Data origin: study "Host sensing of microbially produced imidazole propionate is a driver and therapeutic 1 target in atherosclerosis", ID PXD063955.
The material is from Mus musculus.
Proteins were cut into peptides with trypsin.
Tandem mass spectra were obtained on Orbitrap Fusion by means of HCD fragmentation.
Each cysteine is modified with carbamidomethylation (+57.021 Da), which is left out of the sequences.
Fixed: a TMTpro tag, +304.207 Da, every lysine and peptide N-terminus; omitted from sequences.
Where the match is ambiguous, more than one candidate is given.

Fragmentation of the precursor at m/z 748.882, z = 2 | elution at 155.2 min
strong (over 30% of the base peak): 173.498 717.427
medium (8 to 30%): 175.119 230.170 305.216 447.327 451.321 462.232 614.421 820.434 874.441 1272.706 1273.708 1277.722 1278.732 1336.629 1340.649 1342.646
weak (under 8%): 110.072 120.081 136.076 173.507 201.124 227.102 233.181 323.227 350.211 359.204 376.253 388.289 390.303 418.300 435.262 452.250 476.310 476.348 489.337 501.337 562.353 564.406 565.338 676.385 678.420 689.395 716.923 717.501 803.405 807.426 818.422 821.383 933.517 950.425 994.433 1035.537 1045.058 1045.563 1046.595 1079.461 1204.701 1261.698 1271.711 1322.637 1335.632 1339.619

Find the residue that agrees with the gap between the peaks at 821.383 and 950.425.
The spacing comes out at 129.042. That corresponds to glutamate (E), residue mass 129.043.

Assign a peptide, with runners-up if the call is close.
1. IEEMLDSAER (firm)

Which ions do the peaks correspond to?
  462.232 y4
  175.119 y1
  305.216 intact tag
  418.300 b1
  807.426 b4
  1035.537 b6
  390.303 a1
  676.385 b3
  1079.461 y9
  950.425 y8
  821.383 y7

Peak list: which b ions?
b1, b3, b4 and b6.

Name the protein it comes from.
Double-strand break repair protein MRE11 (Mre11, Q61216), residues 340 to 349.

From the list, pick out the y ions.
y1, y4, y7, y8 and y9.